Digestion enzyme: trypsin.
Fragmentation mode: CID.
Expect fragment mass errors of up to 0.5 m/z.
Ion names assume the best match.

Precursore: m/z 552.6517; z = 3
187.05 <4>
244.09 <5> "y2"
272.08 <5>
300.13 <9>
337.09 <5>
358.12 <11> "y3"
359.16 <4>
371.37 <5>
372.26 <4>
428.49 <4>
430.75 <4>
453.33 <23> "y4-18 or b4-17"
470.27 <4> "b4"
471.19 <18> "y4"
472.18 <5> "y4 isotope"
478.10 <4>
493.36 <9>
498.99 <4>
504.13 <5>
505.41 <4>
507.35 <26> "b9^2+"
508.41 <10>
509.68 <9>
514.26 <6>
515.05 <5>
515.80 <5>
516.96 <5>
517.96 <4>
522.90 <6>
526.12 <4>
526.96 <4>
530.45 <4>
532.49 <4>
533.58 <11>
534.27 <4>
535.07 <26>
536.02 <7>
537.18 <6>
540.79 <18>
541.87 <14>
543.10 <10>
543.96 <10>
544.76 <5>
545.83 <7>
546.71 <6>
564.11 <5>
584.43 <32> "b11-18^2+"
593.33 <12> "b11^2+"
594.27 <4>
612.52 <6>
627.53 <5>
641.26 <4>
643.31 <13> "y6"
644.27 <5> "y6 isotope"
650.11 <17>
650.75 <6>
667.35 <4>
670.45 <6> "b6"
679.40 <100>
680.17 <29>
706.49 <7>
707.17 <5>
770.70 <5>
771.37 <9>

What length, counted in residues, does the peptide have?
15 amino acid residues.

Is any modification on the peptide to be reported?
None to report.

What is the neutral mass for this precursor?
Subtract 1.00728 from the m/z and multiply the result by 3: 1654.933 Da.

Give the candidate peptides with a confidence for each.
{"LLNESLMLVTALNPK": "confident"}